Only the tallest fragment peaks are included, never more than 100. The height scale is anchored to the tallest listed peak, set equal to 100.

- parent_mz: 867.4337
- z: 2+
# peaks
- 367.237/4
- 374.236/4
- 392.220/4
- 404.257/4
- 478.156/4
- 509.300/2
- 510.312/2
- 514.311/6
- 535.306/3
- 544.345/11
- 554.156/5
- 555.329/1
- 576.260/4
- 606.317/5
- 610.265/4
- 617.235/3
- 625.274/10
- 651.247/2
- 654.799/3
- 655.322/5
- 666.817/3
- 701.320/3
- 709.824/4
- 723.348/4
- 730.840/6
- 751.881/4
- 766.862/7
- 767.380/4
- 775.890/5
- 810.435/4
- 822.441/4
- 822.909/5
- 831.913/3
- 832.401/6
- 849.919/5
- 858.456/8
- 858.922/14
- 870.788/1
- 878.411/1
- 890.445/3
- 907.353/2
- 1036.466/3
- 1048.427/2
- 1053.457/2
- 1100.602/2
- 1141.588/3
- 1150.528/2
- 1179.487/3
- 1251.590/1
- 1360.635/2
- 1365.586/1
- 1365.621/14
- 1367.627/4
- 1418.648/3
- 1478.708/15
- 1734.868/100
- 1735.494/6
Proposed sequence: ALALGGTC[+57.0215]TGEHGIGLGK, carrying a sodium ion in place of a proton (+21.982 Da) at an undetermined site [90%]
Taxon: Mus musculus
Fragment matches:
374.236	y4
544.345	y6
1150.528	y11
1251.590	y12
654.799	y13++
1365.621	y14
1478.708	y15
831.913	y17++
1053.457	b11
1360.635	b14
730.840	y15-H2O++
766.862	y16-NH3++
822.909	y17-H2O++
858.922	precursor-NH3++

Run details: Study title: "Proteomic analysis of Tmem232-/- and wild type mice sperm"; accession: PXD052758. The sample analysed here came from Mus musculus. Sample conditions: material: sperm from caudal epididymis; time: 8 weeks old; multiplexed genotypes: Tmem232 knockout and wild type. The digest was prepared with trypsin. Mass spectrometer used: timsTOF Pro. These are deconvoluted peaks, so an ion of higher charge, the precursor included, can appear at its 1+ m/z.